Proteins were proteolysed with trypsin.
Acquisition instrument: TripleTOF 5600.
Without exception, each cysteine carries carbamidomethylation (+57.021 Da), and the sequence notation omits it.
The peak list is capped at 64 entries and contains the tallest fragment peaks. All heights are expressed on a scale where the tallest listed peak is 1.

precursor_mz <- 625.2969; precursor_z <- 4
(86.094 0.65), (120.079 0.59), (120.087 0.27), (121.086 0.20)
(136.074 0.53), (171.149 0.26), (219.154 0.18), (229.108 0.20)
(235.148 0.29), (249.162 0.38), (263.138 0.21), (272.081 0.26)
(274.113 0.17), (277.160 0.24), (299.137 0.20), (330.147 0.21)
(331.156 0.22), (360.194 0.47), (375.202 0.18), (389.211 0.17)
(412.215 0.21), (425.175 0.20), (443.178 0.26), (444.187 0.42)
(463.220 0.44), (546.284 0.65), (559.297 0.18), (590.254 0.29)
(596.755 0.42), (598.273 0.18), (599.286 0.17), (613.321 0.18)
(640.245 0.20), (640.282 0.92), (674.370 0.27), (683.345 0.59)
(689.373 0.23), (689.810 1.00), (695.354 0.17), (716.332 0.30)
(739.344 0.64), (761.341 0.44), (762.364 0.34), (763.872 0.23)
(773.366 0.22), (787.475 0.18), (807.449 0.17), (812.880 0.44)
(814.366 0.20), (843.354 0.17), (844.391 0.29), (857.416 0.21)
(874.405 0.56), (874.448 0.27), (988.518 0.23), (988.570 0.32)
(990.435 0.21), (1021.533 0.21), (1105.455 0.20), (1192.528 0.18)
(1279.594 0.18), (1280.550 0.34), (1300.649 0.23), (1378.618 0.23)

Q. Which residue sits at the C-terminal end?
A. Arginine, written R.

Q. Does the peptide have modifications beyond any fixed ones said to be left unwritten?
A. Negative.

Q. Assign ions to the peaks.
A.
y3 +GQR	360.194
y4 +W	546.284
y5 +H	683.345
y6 +C	843.354
y7 +F	990.435
y8 +D	1105.455
y9 +S	1192.528
y9²⁺	596.755
y10²⁺ +S	640.282
y11 +V	1378.618
y11²⁺	689.810
y12²⁺ +V	739.344
y13²⁺ +F	812.880
b2 +YL	277.160
b4 +AD	463.220
b7 +PSN	761.341
b8 +L	874.448
b8-NH3	857.416
a2	249.162
PSN internal	299.137
PSNLF internal	559.297
immonium L/I	86.094
immonium F	120.079
immonium Y	136.074

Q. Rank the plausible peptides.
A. YLADPSNLFVVSSDFCHWGQR
Reliability: 99%

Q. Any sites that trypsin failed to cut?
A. None.

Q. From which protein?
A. Protein MEMO1 (MEMO1, Q9Y316), residues 176 to 196.

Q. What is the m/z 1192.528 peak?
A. For m/z 1192.528, the assignment is y9: the last 9 residues (SDFCHWGQR), charge 1+.